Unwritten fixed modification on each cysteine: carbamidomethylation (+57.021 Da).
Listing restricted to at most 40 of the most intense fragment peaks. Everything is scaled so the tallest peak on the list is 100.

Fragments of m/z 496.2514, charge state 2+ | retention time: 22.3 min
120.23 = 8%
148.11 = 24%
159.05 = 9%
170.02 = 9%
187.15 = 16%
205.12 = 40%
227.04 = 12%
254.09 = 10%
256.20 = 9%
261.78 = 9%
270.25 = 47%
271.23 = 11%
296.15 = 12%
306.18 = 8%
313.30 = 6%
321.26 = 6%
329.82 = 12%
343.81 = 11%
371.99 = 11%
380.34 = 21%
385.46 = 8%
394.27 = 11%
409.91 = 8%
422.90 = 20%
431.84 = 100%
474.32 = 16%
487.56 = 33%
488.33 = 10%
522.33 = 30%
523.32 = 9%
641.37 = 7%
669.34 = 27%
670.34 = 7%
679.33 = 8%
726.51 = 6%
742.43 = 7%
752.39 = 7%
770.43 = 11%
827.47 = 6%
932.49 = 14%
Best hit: RRPEFTGE
ID confidence: 99%
Other contenders: n/a
Modifications: none | Formula: C42H66N14O14 | Theoretical neutral mass: 990.4883 Da | Mass error: -0.0 ppm | Matched intensity: 53% | Cleavages seen: 5 of 7 | From protein: Delta3,5-delta2,4-dienoyl-CoA isomerase (MSMEG_6353, A0R5Y0) | Location: 264-271 | Observed mass: 990.488 Da | Residues whose order the peaks leave open: P3-E4
Fragment assignments:
120.23 = 8% [F immonium]
148.11 = 24% [y1]
159.05 = 9% [unknown]
170.02 = 9% [unknown]
187.15 = 16% [y2-H2O]
205.12 = 40% [y2]
227.04 = 12% [unknown]
254.09 = 10% [unknown]
256.20 = 9% [unknown]
261.78 = 9% [unknown]
270.25 = 47% [b4++]
271.23 = 11% [unknown]
296.15 = 12% [b2-NH3]
306.18 = 8% [y3]
313.30 = 6% [b2]
321.26 = 6% [unknown]
329.82 = 12% [unknown]
343.81 = 11% [b5++]
371.99 = 11% [unknown]
380.34 = 21% [unknown]
385.46 = 8% [unknown]
394.27 = 11% [b6++]
409.91 = 8% [unknown]
422.90 = 20% [b7++]
431.84 = 100% [unknown]
474.32 = 16% [unknown]
487.56 = 33% [prec-H2O++]
488.33 = 10% [unknown]
522.33 = 30% [b4-NH3]
523.32 = 9% [b4-NH3 13C]
641.37 = 7% [unknown]
669.34 = 27% [b5-NH3]
670.34 = 7% [b5-NH3 13C]
679.33 = 8% [y6]
726.51 = 6% [unknown]
742.43 = 7% [unknown]
752.39 = 7% [unknown]
770.43 = 11% [b6-NH3]
827.47 = 6% [b7-NH3]
932.49 = 14% [unknown]

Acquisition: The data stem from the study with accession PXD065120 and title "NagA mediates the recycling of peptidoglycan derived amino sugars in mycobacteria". Sample origin: Mycolicibacterium smegmatis. Enzymatic digestion was performed using trypsin. Instrument used: Orbitrap Fusion. The fragment scans are low resolution (about ±0.5 m/z).